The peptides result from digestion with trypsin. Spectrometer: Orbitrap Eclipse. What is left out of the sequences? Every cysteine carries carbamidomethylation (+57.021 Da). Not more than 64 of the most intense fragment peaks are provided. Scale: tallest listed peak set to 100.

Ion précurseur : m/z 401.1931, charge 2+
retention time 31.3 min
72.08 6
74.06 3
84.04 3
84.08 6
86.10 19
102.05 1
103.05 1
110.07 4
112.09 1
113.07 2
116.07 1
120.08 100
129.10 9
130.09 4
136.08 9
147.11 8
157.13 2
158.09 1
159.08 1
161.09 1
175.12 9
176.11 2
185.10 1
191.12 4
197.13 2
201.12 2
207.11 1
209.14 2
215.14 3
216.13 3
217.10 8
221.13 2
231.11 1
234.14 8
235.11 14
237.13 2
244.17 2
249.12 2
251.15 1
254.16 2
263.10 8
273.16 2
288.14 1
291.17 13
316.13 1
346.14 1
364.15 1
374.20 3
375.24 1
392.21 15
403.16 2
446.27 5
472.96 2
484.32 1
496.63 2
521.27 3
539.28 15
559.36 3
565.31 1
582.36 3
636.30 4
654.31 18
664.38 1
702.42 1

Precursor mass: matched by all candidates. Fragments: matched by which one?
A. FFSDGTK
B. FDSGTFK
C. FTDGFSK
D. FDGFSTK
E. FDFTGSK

It's E: FDFTGSK.

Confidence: 99%
Identified fragments: 147.11 (y1); 234.14 (y2); 291.17 (y3); 392.21 (y4); 539.28 (y5); 654.31 (y6); 263.10 (b2); 129.10 (y1-H2O); 130.09 (y1-NH3); 216.13 (y2-H2O); 273.16 (y3-H2O); 374.20 (y4-H2O); 521.27 (y5-H2O); 636.30 (y6-H2O); 235.11 (a2); 159.08 (int(TG)); 221.13 (int(FT-CO)); 231.11 (int(FT-H2O)); 249.12 (int(FT)); 346.14 (int(DFT-H2O)); 364.15 (int(DFT)); 74.06 (T immonium); 84.08 (K-NH3 immonium); 120.08 (F immonium)